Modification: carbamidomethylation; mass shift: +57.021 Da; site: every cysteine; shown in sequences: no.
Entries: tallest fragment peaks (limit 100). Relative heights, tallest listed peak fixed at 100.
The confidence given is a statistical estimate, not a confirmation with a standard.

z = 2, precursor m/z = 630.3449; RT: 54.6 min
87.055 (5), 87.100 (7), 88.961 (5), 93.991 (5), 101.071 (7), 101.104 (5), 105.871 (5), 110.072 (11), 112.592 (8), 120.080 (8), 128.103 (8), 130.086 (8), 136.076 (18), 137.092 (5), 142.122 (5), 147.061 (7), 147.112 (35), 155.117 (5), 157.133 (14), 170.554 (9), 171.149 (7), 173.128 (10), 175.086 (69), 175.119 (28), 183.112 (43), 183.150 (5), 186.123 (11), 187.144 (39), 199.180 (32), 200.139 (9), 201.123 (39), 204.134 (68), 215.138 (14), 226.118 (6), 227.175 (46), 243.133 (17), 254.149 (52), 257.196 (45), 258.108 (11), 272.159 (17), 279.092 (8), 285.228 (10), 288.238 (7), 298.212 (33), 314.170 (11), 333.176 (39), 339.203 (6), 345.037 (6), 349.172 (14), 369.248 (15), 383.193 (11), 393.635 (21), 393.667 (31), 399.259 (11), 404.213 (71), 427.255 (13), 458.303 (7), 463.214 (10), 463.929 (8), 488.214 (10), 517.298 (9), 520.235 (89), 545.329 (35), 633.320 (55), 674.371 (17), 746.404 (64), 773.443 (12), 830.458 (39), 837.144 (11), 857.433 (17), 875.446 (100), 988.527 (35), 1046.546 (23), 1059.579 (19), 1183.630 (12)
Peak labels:
y1 +K	147.112
y3 +SD	349.172
y4 +N	463.214
y5 +G	520.235
y6 +I	633.320
y7 +L	746.404
y8 +E	875.446
y9 +I	988.527
b2 +LS	201.123
b3 +A	272.159
y1-NH3	130.086
y8-H2O	857.433
b2-H2O	183.112
b3-H2O	254.149
a2	173.128
int. AIE	314.170
int. AIEL	427.255
immonium N	87.055
Candidate: LSAIELIGNSDK
Match confidence: 99%
Other contenders: nothing close
PTMs: none; Formula: C54H94N14O20; Explained intensity: 38%; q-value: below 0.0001; Neutral mass: 1258.675 Da; Residues whose order the peaks leave open: L1-S2, S10-D11

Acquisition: The origin of the sample is Schistosoma mansoni. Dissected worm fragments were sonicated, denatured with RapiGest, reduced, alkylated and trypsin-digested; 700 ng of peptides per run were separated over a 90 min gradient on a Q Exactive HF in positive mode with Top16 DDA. Sample conditions: material: esophageal fragment of adult worm; time: adult, 45 days after mouse infection. Peptides were generated by digestion with trypsin. The measurements were made on Q Exactive HF.